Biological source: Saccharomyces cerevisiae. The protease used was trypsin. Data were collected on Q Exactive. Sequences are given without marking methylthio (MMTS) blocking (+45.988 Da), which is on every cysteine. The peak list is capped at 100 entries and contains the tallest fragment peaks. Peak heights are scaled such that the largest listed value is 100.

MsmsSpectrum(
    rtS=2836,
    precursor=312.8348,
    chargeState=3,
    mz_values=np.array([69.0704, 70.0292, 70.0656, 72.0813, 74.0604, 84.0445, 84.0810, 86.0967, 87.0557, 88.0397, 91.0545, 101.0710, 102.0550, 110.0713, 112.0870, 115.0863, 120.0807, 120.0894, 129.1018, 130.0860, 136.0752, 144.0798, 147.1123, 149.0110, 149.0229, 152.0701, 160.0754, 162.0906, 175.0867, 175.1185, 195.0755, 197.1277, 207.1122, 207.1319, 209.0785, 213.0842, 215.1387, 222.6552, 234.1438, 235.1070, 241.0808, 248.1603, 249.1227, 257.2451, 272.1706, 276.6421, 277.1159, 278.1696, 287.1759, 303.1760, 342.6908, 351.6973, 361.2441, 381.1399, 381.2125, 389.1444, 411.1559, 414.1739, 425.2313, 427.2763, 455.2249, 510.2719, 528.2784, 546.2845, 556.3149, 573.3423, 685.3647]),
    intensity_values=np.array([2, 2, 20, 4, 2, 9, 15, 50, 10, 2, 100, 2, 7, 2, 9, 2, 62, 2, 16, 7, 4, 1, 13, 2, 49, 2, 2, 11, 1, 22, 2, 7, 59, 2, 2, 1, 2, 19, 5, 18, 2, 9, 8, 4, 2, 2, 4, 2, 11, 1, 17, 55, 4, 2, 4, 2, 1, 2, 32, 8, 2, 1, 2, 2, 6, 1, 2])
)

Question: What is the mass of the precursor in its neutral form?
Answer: (m/z − 1.00728) × 3 = 935.483 Da.

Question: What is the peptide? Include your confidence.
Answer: SFEELRR 99%

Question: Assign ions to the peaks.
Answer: y1 175.1185, y3^2 222.6552, y4 573.3423, y4^2 287.1759, y5^2 351.6973, y6^2 425.2313, b2 235.1070, y3-NH3 427.2763, y4-NH3 556.3149, y4-H2O^2 278.1696, y5-NH3 685.3647, y5-H2O^2 342.6908, a2 207.1122, int(FE-CO) 249.1227, int(FE) 277.1159, int(EELR) 528.2784, immonium E-H2O 84.0445, immonium L/I 86.0967, immonium E 102.0550, immonium R-NH3 112.0870, immonium F 120.0807

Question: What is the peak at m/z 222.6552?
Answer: m/z 222.6552 represents y3^2, namely the last 3 residues (LRR), charge 2+.

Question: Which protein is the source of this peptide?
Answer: SRP-independent targeting protein 1 (SND1, Q04007), residues 706 to 712.

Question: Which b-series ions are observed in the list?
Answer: b2.